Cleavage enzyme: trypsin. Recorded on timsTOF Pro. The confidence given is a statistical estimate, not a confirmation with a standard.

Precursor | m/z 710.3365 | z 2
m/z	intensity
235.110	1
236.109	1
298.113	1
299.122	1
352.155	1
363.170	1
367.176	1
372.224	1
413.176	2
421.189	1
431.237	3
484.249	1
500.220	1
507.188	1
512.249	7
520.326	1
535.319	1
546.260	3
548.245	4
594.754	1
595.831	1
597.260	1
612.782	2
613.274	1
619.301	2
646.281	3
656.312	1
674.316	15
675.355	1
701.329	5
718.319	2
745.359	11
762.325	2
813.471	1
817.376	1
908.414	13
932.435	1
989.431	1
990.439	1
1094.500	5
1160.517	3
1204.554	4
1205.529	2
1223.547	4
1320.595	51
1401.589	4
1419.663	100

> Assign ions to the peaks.
mz,ion
431.24,y3 +FHK
546.26,y4 +D
674.32,y6 +AG
745.36,y7 +A
908.41,y8 +Y
1094.50,y9 +W
1223.55,y10 +E
1320.60,y11 +P
512.25,b4
817.38,b7 +YAA
989.43,b9 +GD
656.31,y6-H2O
1205.53,y10-H2O
701.33,precursor-H2O++
1419.66,precursor
718.32,internal PEWYAA
990.44,b9 isotope

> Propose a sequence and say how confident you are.
VPEWYAAGDFHK
Posterior probability: 0.99
Lower-ranked matches: none

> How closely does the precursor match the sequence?
Calculated m/z: 710.3382; error: -2.4 ppm.

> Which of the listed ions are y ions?
y3, y4, y6, y7, y8, y9, y10 and y11.

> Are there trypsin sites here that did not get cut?
No site was missed.

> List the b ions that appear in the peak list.
b4, b7 and b9.